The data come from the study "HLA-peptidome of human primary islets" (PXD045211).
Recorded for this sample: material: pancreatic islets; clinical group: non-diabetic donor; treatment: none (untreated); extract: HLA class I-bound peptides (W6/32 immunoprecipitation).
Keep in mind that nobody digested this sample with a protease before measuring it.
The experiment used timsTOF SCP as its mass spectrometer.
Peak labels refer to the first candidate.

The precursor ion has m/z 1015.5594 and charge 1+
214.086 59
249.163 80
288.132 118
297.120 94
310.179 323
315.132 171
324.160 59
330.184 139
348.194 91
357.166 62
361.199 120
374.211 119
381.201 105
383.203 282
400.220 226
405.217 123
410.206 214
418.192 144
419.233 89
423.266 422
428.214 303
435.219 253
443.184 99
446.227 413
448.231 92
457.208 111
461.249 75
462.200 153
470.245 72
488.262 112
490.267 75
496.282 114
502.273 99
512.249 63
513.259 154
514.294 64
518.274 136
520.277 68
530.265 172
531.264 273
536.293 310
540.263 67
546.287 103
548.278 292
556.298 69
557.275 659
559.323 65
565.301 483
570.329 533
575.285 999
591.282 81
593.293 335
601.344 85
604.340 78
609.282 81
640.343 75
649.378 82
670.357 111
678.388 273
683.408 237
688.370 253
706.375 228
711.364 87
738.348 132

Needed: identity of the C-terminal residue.
K, that is, lysine.

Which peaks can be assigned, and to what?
{"310.179": "y2+", "423.266": "y3+", "570.329": "y4+", "683.408": "y5+", "446.227": "b5+", "593.293": "b6+", "706.375": "b7+", "315.132": "b4-H2O+", "428.214": "b5-H2O+", "575.285": "b6-H2O+", "688.370": "b7-H2O+", "565.301": "a6+", "678.388": "a7+", "330.184": "int(SLF-H2O)", "348.194": "int(SLF)", "435.219": "int(SSLF)"}

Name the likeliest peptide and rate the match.
GTSSLFIYK (99%)

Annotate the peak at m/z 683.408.
The ion y5+ gives the peak at m/z 683.408; it corresponds to the last 5 residues (LFIYK), charge 1+.

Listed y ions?
y2, y3, y4 and y5.

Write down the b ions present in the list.
b5, b6 and b7.